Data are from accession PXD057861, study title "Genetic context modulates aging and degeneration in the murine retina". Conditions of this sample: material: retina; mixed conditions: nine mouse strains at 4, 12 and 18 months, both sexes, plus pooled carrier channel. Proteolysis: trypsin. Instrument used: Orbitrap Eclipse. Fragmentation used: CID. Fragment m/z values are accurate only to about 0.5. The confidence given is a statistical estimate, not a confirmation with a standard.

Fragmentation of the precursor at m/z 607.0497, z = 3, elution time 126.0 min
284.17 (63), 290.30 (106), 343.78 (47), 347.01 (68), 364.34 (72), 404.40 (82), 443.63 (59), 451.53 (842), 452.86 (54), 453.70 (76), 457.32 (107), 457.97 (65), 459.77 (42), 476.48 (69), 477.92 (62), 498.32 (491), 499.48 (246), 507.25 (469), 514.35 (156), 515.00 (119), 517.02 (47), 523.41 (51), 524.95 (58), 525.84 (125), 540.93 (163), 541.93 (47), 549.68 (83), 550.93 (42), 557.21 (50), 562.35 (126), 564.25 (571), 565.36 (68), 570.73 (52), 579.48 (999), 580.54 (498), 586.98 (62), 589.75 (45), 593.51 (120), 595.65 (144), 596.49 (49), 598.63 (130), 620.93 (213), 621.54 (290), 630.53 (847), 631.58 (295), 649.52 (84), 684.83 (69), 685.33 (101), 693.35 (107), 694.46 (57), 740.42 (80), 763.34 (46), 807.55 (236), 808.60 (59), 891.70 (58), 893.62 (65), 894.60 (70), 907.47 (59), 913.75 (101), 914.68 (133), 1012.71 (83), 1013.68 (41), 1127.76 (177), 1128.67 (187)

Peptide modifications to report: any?
Yes. Modification list: a TMTpro tag on the N-terminus and a TMTpro tag on K10.

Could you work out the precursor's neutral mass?
Mass (neutral) 1818.127 Da, computed as (m/z − 1.00728) × 3.

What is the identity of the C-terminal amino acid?
Lysine, written K.

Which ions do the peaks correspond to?
451.53  y1 +K[TMTpro]
579.48  y2 +Q
290.30  y2++
807.55  y4 +DI
404.40  y4++
595.65  y7++ +PWV
630.53  b3 +[TMTpro]-LVI
913.75  b5 +PW
457.32  b5++
1012.71  b6 +V
507.25  b6++
1127.76  b7 +D
564.25  b7++
620.93  b8++ +I
685.33  b9++ +Q
562.35  y2-NH3
580.54  y2 13C
631.58  b3 13C
808.60  y4 13C
1013.68  b6 13C

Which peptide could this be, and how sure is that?
1) [TMTpro]-LVIPWVDIQK[TMTpro] [99%]

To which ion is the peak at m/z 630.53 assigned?
The peak at m/z 630.53 is assigned to b3, which represents the first 3 residues (LVI), charge 1+.

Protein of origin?
TBC1 domain family member 8 (Tbc1d8, Q9Z1A9), residues 198 to 207.